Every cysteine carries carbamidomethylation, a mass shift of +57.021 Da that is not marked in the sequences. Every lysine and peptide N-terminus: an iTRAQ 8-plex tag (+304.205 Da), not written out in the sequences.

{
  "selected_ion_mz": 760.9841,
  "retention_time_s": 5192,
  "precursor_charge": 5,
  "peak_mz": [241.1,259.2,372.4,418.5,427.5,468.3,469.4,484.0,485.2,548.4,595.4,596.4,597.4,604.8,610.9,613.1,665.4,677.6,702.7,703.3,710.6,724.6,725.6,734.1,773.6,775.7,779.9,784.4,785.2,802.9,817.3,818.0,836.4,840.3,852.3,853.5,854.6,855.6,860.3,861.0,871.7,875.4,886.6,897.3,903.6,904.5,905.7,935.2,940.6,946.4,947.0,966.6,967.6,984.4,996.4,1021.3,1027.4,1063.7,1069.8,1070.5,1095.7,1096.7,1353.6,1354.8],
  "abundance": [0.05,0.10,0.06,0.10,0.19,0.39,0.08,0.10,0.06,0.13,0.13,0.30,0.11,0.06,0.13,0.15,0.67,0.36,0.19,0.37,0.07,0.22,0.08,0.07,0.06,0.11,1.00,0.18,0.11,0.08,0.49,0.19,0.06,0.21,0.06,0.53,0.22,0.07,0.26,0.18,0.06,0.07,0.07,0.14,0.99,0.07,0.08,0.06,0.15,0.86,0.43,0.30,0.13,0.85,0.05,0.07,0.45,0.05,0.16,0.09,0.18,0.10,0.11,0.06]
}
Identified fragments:
y3	595.4
y12+++	702.7
b1	468.3
b2	596.4
b3	724.6
b4	853.5
b4++	427.5
b5	966.6
b5++	484.0
b6	1095.7
b6++	548.4
b7++	613.1
b8++	677.6
b12++	905.7
b4-NH3	836.4
b11-H2O++	840.3
b8 or y17++	1353.6
b1 iso1	469.4
b2 iso1	597.4
b3 iso1	725.6
b4 iso1	854.6
b5 iso1	967.6
b6 iso1	1096.7
Call: YQQELEEEITELYENFCKHNGSK - 0.90
Mods: only the fixed ones; Monoisotopic mass: 3799.9131 Da; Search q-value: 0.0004; Precursor neutral mass: 3799.884 Da; Stretches of unproven order: I9-E11, Y13-N20, G21-K23

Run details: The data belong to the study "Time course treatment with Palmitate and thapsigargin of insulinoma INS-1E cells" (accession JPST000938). Sample organism: Rattus rattus. The sample: material: INS-1E insulinoma cells; strain: INS-1E. Enzyme: trypsin. Fragment spectra were generated by CID and measured on LTQ Orbitrap Velos. Low-resolution MS/MS; allow 0.5 m/z on fragment masses.